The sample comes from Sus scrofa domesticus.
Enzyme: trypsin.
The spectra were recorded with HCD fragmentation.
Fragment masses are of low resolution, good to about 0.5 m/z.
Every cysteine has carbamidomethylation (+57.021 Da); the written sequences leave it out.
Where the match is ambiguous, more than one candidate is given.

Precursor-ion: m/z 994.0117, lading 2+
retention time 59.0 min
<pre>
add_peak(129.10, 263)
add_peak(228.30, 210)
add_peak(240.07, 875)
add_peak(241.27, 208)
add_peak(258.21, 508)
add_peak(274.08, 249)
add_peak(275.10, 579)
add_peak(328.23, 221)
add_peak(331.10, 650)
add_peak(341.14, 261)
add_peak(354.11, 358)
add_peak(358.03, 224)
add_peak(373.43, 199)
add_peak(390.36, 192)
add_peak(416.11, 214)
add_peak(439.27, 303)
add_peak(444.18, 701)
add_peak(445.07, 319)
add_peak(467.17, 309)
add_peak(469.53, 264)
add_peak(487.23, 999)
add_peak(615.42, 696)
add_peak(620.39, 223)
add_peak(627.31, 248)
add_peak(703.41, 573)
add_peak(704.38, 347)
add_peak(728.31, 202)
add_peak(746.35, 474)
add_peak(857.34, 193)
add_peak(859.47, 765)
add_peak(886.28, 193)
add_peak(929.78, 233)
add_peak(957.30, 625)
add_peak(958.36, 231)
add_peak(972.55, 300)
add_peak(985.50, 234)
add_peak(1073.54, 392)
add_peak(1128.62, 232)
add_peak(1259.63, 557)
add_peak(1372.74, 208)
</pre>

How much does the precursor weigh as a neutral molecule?
Computed: 1986.009 Da. Method: (m/z − 1.00728) × 2.

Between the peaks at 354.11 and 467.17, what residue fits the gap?
gap=113.06; residue=leucine or isoleucine (L/I); residue mass=113.08

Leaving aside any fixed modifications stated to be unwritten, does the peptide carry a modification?
Yes. To report: cyclisation to pyroglutamate on the N-terminus.

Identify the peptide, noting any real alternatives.
[Gln->pyro-Glu]-QKNLCTWTILMKPDQK [99%]

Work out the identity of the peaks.
y1-18 129.10
b2 240.07
y2 275.10
b3 354.11
a4 439.27
b4 467.17
y4 487.23
y5 615.42
b5 627.31
b6 728.31
y6 746.35
b14(2+) 857.34
y7 859.47
a7 886.28
y8 972.55
y9 1073.54
b9 1128.62
y10 1259.63
b11 1372.74

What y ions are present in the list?
y2, y4, y5, y6, y7, y8, y9 and y10.